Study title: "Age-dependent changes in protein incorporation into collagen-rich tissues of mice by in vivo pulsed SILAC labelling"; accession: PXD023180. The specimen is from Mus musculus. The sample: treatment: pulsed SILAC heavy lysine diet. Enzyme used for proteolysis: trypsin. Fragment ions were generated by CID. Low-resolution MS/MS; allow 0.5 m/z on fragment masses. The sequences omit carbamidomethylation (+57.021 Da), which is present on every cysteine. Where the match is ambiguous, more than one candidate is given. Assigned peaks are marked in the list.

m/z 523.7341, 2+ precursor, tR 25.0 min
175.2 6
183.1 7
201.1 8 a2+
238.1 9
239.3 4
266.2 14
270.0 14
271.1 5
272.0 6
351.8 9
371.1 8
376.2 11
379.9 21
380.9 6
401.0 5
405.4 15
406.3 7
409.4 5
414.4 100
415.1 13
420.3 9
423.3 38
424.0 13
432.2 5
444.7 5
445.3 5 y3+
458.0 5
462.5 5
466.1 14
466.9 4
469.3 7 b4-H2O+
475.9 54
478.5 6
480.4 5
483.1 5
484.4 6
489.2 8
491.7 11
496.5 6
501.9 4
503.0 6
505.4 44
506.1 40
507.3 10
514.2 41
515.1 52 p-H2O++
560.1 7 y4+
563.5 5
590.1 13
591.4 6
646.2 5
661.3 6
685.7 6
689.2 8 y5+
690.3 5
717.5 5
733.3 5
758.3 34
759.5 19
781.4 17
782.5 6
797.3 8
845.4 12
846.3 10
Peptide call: EVEEDEYK(+6.02)
Reliability: 40%
Other candidates: none of these (60%)